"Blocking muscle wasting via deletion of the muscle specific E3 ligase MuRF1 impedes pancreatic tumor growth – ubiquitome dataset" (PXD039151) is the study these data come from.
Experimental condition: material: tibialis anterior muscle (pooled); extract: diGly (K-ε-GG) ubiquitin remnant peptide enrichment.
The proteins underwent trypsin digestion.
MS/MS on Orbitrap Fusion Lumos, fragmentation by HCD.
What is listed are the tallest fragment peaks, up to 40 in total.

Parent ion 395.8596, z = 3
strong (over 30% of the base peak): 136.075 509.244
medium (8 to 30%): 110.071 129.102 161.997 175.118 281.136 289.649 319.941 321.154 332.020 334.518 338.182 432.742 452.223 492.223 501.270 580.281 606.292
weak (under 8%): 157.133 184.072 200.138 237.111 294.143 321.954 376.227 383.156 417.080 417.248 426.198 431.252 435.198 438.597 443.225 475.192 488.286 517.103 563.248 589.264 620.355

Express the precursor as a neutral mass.
It is 1184.557 Da, since (m/z − 1.00728) × 3 gives that value.

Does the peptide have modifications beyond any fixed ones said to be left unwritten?
No, there is none to report.

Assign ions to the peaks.
- 136.075: imm. Y
- 175.118: y1
- 200.138: b2
- 321.154: y2-17
- 338.182: y2
- 426.198: b4-17
- 435.198: y3-17
- 443.225: b4
- 452.223: y3
- 492.223: y4-17
- 509.244: y4
- 580.281: y5
- 589.264: b5-17

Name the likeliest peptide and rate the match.
  AKENYAGNYR [near certain, 98%]

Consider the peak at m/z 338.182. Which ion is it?
That peak, m/z 338.182, is y2: the last 2 residues (YR), charge 1+.

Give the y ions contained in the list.
y1, y2, y3, y4 and y5.

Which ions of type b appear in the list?
b2 and b4.